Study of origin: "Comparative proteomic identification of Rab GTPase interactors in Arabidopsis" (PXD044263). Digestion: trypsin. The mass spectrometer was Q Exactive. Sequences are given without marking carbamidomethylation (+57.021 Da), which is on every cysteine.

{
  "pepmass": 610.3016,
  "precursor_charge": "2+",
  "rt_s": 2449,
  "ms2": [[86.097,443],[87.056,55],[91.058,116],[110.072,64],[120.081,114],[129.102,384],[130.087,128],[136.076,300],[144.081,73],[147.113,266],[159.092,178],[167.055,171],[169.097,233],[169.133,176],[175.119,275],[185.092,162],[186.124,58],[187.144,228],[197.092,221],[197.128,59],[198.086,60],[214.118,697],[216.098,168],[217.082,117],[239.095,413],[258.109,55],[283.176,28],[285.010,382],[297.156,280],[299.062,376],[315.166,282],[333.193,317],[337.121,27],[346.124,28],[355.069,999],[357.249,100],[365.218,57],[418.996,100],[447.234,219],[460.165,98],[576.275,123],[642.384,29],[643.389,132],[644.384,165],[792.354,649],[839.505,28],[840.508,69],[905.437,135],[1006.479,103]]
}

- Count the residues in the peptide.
  10 amino acid residues.

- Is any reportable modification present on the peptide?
  No, none to report.

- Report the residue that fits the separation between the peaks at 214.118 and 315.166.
  Measured gap 101.048 versus residue mass 101.048: a match to threonine (T).

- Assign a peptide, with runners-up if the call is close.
  - VNTISEENWK, near certain, 99%

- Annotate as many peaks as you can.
  86.097: immonium L/I; 87.056: immonium N; 129.102: y1-H2O; 130.087: y1-NH3; 147.113: y1; 159.092: immonium W; 186.124: a2; 197.092: b2-NH3; 198.086: int. NT-H2O; 214.118: b2; 216.098: int. NT; 217.082: int. SE; 297.156: b3-H2O; 315.166: b3; 333.193: y2; 346.124: int. SEE; 447.234: y3; 460.165: int. SEEN; 576.275: y4; 792.354: y6; 905.437: y7; 1006.479: y8

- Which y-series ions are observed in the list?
  y1, y2, y3, y4, y6, y7 and y8.